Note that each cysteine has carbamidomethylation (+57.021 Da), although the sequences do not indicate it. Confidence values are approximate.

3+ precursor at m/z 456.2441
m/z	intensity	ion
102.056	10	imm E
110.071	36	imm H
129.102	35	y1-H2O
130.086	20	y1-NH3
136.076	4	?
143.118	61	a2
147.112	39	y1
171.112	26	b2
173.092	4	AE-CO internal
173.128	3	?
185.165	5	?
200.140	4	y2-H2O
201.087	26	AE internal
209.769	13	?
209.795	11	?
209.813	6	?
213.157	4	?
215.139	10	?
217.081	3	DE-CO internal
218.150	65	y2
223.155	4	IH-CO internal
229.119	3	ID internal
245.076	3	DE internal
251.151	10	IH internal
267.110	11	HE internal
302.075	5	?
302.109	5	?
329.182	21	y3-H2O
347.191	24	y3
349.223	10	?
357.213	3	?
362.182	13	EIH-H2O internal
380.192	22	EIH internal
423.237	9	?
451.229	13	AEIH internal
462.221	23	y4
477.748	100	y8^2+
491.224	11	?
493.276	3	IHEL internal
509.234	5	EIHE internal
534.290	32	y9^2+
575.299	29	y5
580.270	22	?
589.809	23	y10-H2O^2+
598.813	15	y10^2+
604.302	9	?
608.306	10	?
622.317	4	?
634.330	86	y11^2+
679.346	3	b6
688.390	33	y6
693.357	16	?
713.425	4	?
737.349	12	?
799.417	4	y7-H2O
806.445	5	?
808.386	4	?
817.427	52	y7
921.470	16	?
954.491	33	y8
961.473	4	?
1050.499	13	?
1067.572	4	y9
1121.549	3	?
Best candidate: VAEIHELIDEAK
Conf.: 99%
Modified residues: none
Formula: C60H99N15O21
Theoretical neutral mass: 1365.7140 Da
Precursor error: -2.6 ppm
Share of listed intensity explained: 80%
Cleavages seen: 11 of 11
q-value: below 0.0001
Precursor neutral mass: 1365.710 Da
Order not fixed by the main ion series: none

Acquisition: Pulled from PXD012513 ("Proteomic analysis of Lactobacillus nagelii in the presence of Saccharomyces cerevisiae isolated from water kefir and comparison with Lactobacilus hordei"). Sample conditions: organism: Liquorilactobacillus hordei; strain: TMW 1.1822; material: whole culture cells; treatment: none (single culture); time: 10 hour; medium: water kefir medium. The peptides result from digestion with trypsin. MS2 spectra: HCD, acquired on Q Exactive HF.